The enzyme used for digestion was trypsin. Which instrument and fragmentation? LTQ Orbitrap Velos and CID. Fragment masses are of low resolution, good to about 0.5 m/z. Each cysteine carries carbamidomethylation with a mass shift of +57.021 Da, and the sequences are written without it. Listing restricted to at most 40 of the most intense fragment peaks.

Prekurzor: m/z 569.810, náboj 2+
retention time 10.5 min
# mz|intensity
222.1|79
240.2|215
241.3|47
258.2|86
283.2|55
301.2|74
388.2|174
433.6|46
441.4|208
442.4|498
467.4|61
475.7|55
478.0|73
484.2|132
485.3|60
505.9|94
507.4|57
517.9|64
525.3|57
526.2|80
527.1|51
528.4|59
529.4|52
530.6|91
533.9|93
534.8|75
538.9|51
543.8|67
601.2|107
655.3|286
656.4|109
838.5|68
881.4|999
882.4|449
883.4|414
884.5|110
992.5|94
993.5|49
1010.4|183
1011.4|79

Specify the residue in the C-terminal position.
K, that is, lysine.

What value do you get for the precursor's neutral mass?
Mass (neutral) 1137.605 Da, computed as (m/z − 1.00728) × 2.

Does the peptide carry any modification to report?
None.

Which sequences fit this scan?
KEPEPAVSPGK (confidence 99%)

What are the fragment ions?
[(240.2, "b2-H2O"), (258.2, "b2"), (283.2, "y3-H2O"), (301.2, "y3"), (388.2, "y4"), (441.4, "y9++"), (484.2, "b4"), (505.9, "y10++"), (655.3, "y7"), (656.4, "y7 iso1"), (838.5, "b8"), (881.4, "y9"), (882.4, "y9 iso1"), (992.5, "b10"), (1010.4, "y10"), (1011.4, "y10 iso1")]

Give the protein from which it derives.
DNA topoisomerase 1 (Top1, P30189), residues 402 to 412.

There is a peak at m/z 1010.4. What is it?
m/z 1010.4 = y10; the last 10 residues (EPEPAVSPGK), charge 1+.